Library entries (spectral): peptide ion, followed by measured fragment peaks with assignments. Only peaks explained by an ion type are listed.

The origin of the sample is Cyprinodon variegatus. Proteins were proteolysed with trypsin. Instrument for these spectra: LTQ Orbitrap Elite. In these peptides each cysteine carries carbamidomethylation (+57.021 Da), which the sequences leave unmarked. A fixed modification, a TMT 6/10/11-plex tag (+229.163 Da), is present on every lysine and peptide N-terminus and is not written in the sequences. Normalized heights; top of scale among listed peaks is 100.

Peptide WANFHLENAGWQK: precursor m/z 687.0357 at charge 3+
110.070; 96 immonium H,
120.081; 27 immonium F,
159.092; 13 immonium W,
230.170; 57 cleaved tag,
376.276; 19 y1,
416.248; 9 b1,
443.233; 18 b5++,
487.286; 14 b2,
499.776; 9 b6++,
504.333; 18 y2,
601.329; 95 b3,
720.401; 45 a4,
747.435; 18 y4,
748.396; 100 b4,
1061.547; 8 y7
How sure: firm

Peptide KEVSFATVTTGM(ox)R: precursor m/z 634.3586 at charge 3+
158.092; 13 y1-NH3,
175.119; 19 y1,
230.171; 34 cleaved tag,
408.274; 12 b3++,
517.273; 17 y5-CH4SO,
559.433; 20 a1,
688.476; 39 a2,
716.470; 78 b2,
717.389; 14 y7-CH4SO,
787.541; 35 a3,
788.426; 21 y8-CH4SO,
874.577; 24 a4,
902.571; 44 b4,
935.489; 14 y9-CH4SO,
1021.642; 71 a5,
1022.528; 23 y10-CH4SO,
1049.643; 49 b5,
1092.682; 21 a6,
1120.668; 74 b6,
1193.731; 15 a7,
1203.714; 35 b7-H2O,
1221.725; 100 b7,
1302.783; 12 b8-H2O,
1320.797; 22 b8,
1403.825; 22 b9-H2O
How sure: firm

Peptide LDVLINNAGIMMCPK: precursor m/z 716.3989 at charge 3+
104.053; 5 immonium M,
133.043; 5 immonium C(cam),
228.135; 5 internal IN,
229.093; 5 internal NN,
230.170; 24 cleaved tag,
343.255; 5 b1,
376.276; 16 y1,
458.281; 41 b2,
473.328; 77 y2,
529.357; 7 a3,
557.350; 52 b3,
633.359; 22 y3,
642.438; 11 a4,
670.433; 100 b4,
764.400; 17 y4,
783.518; 46 b5,
895.441; 12 y5,
897.559; 23 b6,
1011.601; 17 b7,
1082.639; 8 b8,
1122.630; 5 b9-NH3,
1139.662; 9 b9
How sure: firm

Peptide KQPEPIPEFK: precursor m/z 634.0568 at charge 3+
230.170; 59 cleaved tag,
376.276; 26 y1,
406.773; 6 b3++,
523.344; 31 y2,
587.428; 23 b1,
652.386; 19 y3,
687.492; 47 a2,
715.488; 69 b2,
749.439; 87 y4,
913.582; 72 a4,
941.582; 100 b4,
1038.634; 60 b5,
1151.718; 8 b6
How sure: firm

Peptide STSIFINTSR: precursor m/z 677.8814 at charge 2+
120.081; 30 immonium F,
158.092; 14 y1-NH3,
175.119; 36 y1,
230.170; 100 cleaved tag,
245.125; 12 y2-NH3,
262.151; 11 y2,
289.207; 9 a1,
317.202; 10 b1,
418.250; 12 b2,
460.215; 8 y4-NH3,
477.243; 8 y4,
487.272; 8 b3-H2O,
505.281; 51 b3,
590.370; 19 a4,
618.365; 69 b4,
765.434; 61 b5,
878.517; 8 b6,
937.505; 13 y8,
1354.751; 45 p
How sure: firm